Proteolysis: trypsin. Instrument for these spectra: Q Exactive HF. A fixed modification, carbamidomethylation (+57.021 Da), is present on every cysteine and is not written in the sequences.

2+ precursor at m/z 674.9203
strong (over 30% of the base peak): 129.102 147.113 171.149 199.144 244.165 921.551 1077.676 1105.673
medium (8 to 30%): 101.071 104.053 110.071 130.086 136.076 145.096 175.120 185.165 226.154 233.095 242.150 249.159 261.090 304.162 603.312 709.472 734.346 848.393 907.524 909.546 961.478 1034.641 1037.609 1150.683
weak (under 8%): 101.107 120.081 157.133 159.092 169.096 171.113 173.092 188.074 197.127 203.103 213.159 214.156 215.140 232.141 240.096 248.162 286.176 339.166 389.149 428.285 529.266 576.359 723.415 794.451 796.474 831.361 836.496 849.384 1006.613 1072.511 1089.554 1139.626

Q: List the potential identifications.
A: VVIQLRPDLAPK (very strong, 99%)

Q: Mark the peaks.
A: 147.11 (y1) | 244.17 (y2) | 428.29 (y4) | 796.47 (y7) | 909.55 (y8) | 1037.61 (y9) | 1150.68 (y10) | 199.14 (b2) | 709.47 (b6) | 921.55 (b8) | 1034.64 (b9) | 1105.67 (b10) | 129.10 (y1-H2O) | 130.09 (y1-NH3) | 226.15 (y2-H2O) | 171.15 (a2) | 1077.68 (a10) | 169.10 (internal AP) | 185.17 (internal VI-CO) | 213.16 (internal VI) | 214.16 (internal IQ-CO) | 242.15 (internal IQ) | 101.07 (immonium Q) | 101.11 (immonium K)